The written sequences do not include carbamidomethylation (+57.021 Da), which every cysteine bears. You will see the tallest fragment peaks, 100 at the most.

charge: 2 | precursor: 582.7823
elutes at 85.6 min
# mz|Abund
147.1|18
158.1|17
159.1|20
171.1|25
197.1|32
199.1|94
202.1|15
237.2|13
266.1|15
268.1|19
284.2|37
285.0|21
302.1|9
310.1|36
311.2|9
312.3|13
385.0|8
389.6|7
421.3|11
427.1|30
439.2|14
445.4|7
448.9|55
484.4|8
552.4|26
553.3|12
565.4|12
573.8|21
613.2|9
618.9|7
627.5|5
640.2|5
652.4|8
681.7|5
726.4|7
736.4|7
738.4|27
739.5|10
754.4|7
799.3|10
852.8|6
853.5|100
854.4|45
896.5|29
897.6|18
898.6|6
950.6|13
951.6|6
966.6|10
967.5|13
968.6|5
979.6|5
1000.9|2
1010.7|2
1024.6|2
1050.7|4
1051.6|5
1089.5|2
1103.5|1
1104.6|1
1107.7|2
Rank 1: (+26)-DGIDWLEYK - probable, 85%
Mods: an acetaldehyde adduct on the N-terminus; Error: +0.1 ppm; Intensity explained: 57%; Order not fixed by the main ion series: D1-G2
Peak labels: 147.1 [y1], 310.1 [y2], 439.2 [y3], 552.4 [y4], 738.4 [y5], 853.5 [y6], 966.6 [y7], 199.1 [b2], 312.3 [b3], 427.1 [b4], 613.2 [b5], 726.4 [b6], 421.3 [y3-H2O], 171.1 [a2], 284.2 [a3], 573.8 [parent-H2O++], 159.1 [imm. W], 553.3 [y4 iso1], 739.5 [y5 iso1], 854.4 [y6 iso1]

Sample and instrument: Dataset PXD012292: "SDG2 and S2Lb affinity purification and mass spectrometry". The biological source of the sample is Arabidopsis thaliana. The sample: material: seedlings; time: 10 days old. The proteins had been digested by trypsin. Tandem mass spectra were obtained on Orbitrap Fusion. Fragment m/z values are accurate only to about 0.5.